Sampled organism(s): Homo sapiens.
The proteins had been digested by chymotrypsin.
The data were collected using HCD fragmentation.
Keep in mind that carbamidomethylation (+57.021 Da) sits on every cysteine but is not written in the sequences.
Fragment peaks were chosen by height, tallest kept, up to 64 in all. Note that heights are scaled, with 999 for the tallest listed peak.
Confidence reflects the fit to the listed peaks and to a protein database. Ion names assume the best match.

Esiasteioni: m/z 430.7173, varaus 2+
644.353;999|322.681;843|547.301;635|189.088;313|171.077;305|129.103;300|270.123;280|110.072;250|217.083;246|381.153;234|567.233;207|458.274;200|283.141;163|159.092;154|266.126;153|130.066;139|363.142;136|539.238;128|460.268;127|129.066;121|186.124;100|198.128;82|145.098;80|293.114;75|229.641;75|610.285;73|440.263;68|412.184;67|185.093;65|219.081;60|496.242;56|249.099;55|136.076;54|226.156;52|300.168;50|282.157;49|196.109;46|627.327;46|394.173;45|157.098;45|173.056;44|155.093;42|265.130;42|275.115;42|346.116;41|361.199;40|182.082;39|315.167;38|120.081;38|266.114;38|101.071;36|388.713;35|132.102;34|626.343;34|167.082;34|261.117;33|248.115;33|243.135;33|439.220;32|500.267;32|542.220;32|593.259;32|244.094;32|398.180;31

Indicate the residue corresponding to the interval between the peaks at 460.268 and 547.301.
Measured gap 87.033 versus residue mass 87.032: a match to serine (S).

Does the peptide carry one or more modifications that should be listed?
No, there is none to report.

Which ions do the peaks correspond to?
y2 (361.199), y3 (460.268), y4 (547.301), y5 (644.353), y5^2+ (322.681), b2 (217.083), y5-18 (626.343), y5-17 (627.327), a2 (189.088), internal PS-28 (157.098), internal PS-18 (167.082), internal PS (185.093), internal PSVR (440.263), imm. W (159.092)

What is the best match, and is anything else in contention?
TDPSVRW - 98%

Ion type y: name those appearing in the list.
y2, y3, y4 and y5.